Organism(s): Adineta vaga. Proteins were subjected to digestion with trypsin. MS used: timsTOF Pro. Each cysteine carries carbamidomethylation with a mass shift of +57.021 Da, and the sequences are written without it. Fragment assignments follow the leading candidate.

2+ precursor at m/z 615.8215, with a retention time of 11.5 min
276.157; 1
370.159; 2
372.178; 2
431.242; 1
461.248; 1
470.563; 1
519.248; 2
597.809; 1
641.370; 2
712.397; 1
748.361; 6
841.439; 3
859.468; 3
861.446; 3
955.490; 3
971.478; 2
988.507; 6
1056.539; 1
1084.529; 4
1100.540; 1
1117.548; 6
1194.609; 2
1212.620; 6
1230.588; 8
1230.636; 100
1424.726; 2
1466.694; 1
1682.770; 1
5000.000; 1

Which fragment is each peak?
276.157,y2+
519.248,y4+
859.468,y7+
988.507,y8+
1117.548,y9+
372.178,b3+
641.370,b5+
712.397,b6+
841.439,b7+
955.490,b8+
1084.529,b9+
971.478,y8-NH3+
1100.540,y9-NH3+
1056.539,a9+
1230.636,parent+

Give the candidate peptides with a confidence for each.
LEELRAENEK
How sure: firm

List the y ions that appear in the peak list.
y2, y4, y7, y8 and y9.